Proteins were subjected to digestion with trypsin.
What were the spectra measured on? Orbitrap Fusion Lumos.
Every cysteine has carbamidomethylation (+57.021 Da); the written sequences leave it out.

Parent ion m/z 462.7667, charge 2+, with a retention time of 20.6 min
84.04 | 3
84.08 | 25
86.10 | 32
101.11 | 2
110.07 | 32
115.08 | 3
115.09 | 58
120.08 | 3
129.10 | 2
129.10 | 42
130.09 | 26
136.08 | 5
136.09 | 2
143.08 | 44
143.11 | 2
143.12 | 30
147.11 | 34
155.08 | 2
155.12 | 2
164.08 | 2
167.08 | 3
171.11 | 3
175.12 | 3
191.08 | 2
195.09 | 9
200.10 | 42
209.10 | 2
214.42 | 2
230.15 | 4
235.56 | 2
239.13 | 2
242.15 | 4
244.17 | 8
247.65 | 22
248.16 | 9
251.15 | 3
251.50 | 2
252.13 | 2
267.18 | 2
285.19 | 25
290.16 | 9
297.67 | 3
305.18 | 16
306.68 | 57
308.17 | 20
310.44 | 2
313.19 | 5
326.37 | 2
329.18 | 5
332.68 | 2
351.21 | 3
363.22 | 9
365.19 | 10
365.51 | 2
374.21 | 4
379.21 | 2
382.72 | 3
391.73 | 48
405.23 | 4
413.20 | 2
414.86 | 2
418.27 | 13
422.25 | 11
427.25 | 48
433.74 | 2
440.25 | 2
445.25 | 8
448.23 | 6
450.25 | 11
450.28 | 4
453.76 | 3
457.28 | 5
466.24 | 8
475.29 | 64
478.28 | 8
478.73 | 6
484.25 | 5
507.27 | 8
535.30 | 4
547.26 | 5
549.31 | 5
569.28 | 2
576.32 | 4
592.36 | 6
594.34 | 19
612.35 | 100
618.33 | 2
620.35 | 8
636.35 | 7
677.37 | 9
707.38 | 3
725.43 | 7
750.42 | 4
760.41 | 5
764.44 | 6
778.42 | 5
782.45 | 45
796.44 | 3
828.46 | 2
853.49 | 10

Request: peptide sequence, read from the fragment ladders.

The uncharged mass of the precursor at m/z 462.7667 (2+) is 923.519 Da.

Reading from the C-terminal end, the y series starts at water plus a proton (19.018):
y1 147.11: +128.09 = K
y2 248.16: +101.05 = T
y3 305.18: +57.02 = G
y4 418.27: +113.09 = L/I
y5 475.29: +57.02 = G
y6 612.35: +137.06 = H
y7 725.43: +113.08 = L/I
y8 782.45: +57.02 = G
y9 853.49: +71.04 = A
End of the y ladder to MH+: 71.04 = A

Reading the b ions from the N-terminus, with a proton (1.007) as the start:
b2 143.08: +142.07 = maybe A + A
b3 200.10: +57.02 = G
b4 313.19: +113.09 = L/I
b5 450.25: +137.06 = H
b6 507.27: +57.02 = G
b7 620.35: +113.08 = L/I
b8 677.37: +57.02 = G
b9 778.42: +101.05 = T
MH+ less water exceeds the last b ion by 128.10, corresponding to K

The spectrum matches AAGIHGLGTK, whose calculated mass is 923.519 Da. The steps do not tell L from I, so the letters chosen there are not shown by the ladders.

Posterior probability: 0.99
Annotation:
y1+: 147.11
y2+: 248.16
y3+: 305.18
y4+: 418.27
y5+: 475.29
y6+: 612.35
y6++: 306.68
y7+: 725.43
y7++: 363.22
y8+: 782.45
y8++: 391.73
y9+: 853.49
y9++: 427.25
b2+: 143.08
b3+: 200.10
b4+: 313.19
b5+: 450.25
b6+: 507.27
b7+: 620.35
b8+: 677.37
b9+: 778.42
y1-H2O+: 129.10
y1-NH3+: 130.09
y2-H2O+: 230.15
y5-H2O+: 457.28
y6-H2O+: 594.34
y6-H2O++: 297.67
y8-H2O+: 764.44
y8-H2O++: 382.72
b9-H2O+: 760.41
a2+: 115.09
a4+: 285.19
a5+: 422.25
a7+: 592.36
a9+: 750.42
precursor-H2O++: 453.76
internal GI-CO: 143.12
internal GI: 171.11
internal HG: 195.09
internal AGI: 242.15
internal IH: 251.15
internal GIH: 308.17
internal GLGT: 329.18
internal GIHG: 365.19
internal AGIH: 379.21
immonium K-NH3: 84.08
immonium L/I: 86.10
immonium K: 101.11
immonium H: 110.07